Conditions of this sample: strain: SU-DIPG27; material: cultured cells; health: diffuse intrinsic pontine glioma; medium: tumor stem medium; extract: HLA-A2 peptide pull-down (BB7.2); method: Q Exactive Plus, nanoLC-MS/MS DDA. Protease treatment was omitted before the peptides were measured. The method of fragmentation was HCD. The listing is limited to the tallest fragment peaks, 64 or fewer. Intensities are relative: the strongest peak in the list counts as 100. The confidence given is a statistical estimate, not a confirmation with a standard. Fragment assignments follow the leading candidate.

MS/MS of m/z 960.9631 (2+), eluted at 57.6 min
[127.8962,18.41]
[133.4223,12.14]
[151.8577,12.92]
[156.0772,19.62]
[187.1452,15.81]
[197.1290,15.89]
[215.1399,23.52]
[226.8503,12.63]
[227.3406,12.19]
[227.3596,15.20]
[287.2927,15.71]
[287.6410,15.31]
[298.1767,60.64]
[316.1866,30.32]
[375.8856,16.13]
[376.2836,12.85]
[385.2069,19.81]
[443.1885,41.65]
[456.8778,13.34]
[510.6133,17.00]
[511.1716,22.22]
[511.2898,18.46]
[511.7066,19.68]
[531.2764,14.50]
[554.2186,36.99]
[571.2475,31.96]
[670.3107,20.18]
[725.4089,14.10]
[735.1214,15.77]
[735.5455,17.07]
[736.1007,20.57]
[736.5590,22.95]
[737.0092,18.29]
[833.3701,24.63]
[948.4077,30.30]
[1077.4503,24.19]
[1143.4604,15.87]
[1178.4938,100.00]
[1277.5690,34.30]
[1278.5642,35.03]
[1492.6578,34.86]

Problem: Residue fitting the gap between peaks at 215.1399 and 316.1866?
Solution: The separation is 101.0467, consistent with threonine (T) at residue mass 101.0477.

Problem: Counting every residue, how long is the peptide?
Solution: 17 residues long.

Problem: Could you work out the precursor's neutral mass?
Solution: Neutral mass = 2 × (m/z − 1.00728) = 1919.912 Da.

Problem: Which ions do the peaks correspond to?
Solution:
156.0772: y1 +H
443.1885: y4 +TGE
571.2475: y5 +Q
670.3107: y6 +V
948.4077: y8 +DY
1077.4503: y9 +E
1178.4938: y10 +T
1277.5690: y11 +V
1492.6578: y13 +SQ
215.1399: b2 +LT
316.1866: b3 +T
554.2186: y5-17
197.1290: b2-18
298.1767: b3-18
187.1452: a2
1278.5642: y11 13C

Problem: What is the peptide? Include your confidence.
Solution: LTTLSQVTEDYVQTGEH
Estimated probability: 99%

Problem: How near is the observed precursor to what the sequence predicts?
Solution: Expected m/z 960.9629; deviation +0.2 ppm.